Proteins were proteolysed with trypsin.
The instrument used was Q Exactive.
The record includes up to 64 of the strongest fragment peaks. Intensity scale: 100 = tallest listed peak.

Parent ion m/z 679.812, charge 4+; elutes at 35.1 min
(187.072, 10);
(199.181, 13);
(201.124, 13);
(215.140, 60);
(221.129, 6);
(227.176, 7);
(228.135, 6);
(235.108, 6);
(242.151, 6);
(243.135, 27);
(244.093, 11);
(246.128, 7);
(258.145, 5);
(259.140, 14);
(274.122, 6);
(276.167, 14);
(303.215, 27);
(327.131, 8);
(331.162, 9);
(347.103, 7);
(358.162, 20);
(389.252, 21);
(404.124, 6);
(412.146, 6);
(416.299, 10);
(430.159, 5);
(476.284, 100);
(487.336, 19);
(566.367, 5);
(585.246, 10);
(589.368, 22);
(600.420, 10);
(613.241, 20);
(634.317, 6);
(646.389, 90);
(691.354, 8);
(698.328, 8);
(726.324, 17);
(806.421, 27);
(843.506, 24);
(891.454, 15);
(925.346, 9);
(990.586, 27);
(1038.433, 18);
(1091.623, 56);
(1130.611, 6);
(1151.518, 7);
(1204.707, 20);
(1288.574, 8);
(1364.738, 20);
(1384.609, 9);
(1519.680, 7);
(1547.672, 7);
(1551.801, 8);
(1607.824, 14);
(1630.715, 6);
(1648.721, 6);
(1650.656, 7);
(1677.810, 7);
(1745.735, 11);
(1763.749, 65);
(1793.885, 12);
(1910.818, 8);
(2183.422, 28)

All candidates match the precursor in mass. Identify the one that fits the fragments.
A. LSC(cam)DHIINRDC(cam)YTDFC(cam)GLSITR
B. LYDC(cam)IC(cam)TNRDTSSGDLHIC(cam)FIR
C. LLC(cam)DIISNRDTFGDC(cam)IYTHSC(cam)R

Choice A (LSC(cam)DHIINRDC(cam)YTDFC(cam)GLSITR). Per candidate, the matched b and y ions number 14 for A, 0 for B and 1 for C.

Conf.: high, 99%
Ions assigned:
mz,ion
276.167,y2
389.252,y3
476.284,y4
589.368,y5
646.389,y6
806.421,y7
201.124,b2
613.241,b5
726.324,b6
1384.609,b11
1547.672,b12
1648.721,b13
1763.749,b14
1910.818,b15
259.140,y2-NH3
1630.715,b13-H2O
1745.735,b14-H2O
585.246,a5
698.328,a6
1519.680,a12
199.181,int. II-CO
215.140,int. IT
227.176,int. II
228.135,int. IN
258.145,int. GLS